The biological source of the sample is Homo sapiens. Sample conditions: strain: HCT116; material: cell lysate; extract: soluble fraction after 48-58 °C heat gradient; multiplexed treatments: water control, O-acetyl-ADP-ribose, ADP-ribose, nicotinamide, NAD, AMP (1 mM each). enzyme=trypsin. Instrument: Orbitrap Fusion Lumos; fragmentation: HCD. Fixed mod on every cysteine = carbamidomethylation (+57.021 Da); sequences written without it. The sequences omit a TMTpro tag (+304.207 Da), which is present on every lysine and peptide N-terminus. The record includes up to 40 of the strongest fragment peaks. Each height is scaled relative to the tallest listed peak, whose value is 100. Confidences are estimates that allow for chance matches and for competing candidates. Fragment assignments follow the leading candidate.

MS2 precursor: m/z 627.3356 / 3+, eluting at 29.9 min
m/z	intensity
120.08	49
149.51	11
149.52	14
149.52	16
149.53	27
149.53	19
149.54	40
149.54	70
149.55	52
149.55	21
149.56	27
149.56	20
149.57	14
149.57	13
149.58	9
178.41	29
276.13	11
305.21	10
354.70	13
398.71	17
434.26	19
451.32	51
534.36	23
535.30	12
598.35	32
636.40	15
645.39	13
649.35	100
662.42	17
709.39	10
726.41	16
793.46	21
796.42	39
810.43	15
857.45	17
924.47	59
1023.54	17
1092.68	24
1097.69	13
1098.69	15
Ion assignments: imm F 120.08, internal FQ 276.13, whole tag 305.21, b1 434.26, y1 451.32, y2-CH4SO 534.36, b2 535.30, y2 598.35, b3 649.35, y3-CH4SO 662.42, y3-NH3 709.39, y3 726.41, y4-CH4SO 793.46, b4 796.42, y4 857.45, b5 924.47, b6 1023.54
Suggested sequence: ETNFQVMQM[Oxidation]K, almost certain
PTMs: oxidation on M9
Monoisotopic mass: 1878.9829 Da
Error: +1.1 ppm
Backbone bonds with an ion: 9 of 9
From protein: Cytoskeleton-associated protein 5 (CKAP5, Q14008)
Protein's organism: Homo sapiens
Precursor neutral mass: 1878.985 Da
Order not fixed by the main ion series: none